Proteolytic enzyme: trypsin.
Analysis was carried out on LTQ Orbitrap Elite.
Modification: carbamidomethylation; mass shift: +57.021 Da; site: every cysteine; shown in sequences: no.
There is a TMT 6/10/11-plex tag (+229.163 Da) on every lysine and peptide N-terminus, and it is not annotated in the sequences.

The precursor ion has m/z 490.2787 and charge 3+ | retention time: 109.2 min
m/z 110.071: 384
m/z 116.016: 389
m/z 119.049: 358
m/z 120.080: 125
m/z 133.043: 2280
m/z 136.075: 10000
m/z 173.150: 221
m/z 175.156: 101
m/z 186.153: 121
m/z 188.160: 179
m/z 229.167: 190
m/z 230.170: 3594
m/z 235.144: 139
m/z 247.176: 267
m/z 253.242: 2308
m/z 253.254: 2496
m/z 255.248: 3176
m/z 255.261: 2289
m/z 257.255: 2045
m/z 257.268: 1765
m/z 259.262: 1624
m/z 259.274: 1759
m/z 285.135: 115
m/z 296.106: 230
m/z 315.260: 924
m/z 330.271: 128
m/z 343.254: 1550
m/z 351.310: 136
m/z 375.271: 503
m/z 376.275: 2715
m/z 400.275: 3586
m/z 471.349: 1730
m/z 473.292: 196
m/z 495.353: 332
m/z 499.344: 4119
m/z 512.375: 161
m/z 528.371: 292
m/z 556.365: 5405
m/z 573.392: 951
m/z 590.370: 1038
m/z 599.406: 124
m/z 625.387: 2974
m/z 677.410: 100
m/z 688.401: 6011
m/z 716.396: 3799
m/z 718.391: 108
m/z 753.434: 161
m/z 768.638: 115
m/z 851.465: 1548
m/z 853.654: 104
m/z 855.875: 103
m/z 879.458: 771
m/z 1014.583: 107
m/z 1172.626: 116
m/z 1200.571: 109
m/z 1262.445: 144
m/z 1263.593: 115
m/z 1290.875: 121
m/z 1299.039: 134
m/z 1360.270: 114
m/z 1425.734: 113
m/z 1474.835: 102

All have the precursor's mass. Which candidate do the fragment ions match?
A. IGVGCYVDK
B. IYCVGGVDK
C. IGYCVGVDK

A, namely IGVGCYVDK.

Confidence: very high
Explained peaks: 136.075 [immonium Y] | 688.401 [a5] | 556.365 [b4] | 499.344 [b3] | 716.396 [b5] | 230.170 [cleaved tag] | 400.275 [b2] | 376.275 [y1] | 133.043 [immonium C(cam)] | 471.349 [a3] | 343.254 [b1] | 851.465 [a6] | 590.370 [y3] | 315.260 [a1] | 879.458 [b6] | 528.371 [a4] | 473.292 [y2-H2O] | 753.434 [y4]